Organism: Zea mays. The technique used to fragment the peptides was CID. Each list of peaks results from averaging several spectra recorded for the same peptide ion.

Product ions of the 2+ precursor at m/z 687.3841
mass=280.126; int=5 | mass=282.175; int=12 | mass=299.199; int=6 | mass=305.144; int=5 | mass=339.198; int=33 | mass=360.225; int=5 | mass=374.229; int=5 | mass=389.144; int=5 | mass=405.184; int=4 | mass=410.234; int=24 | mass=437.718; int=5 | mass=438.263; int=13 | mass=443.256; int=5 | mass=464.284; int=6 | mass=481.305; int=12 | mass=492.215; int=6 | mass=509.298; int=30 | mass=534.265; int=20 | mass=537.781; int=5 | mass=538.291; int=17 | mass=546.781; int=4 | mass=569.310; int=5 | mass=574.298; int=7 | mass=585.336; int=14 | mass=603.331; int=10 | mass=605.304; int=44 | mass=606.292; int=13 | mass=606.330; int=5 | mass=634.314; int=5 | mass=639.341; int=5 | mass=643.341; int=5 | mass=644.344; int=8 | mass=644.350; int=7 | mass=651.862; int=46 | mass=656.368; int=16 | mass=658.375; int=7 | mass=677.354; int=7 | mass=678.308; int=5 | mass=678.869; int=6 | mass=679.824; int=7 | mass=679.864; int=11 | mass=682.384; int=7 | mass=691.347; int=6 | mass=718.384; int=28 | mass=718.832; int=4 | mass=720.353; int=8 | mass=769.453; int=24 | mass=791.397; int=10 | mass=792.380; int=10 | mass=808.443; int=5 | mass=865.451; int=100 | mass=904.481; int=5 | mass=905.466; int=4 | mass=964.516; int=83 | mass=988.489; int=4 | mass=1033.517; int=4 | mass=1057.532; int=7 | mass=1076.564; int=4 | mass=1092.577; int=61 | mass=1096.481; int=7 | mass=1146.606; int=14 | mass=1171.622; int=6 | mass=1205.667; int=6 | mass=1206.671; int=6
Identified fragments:
  374.229 y4
  534.265 y5
  605.304 y6
  718.384 y7
  865.451 y8
  964.516 y9
  1092.577 y10
  546.781 y10^2
  1205.667 y11
  603.331 y11^2
  651.862 y12^2
  282.175 b3
  410.234 b4
  509.298 b5
  656.368 b6
  769.453 b7
  1057.532 b10
  299.199 y3-H2O
  643.341 y12-NH3^2
  639.341 b6-NH3
  481.305 a5
  678.869 p-NH3^2
  339.198 internal-PIQ
  360.225 internal-VFI
  438.263 internal-PIQV
  492.215 internal-FIAC[Carbamidomethyl]
  585.336 internal-PIQVF
  1206.671 y11 iso1
Proposed peptide: APIQVFIAC[Carbamidomethyl]GLGK, 99%
PTMs: carbamidomethylation on C9; Intensity explained: 72%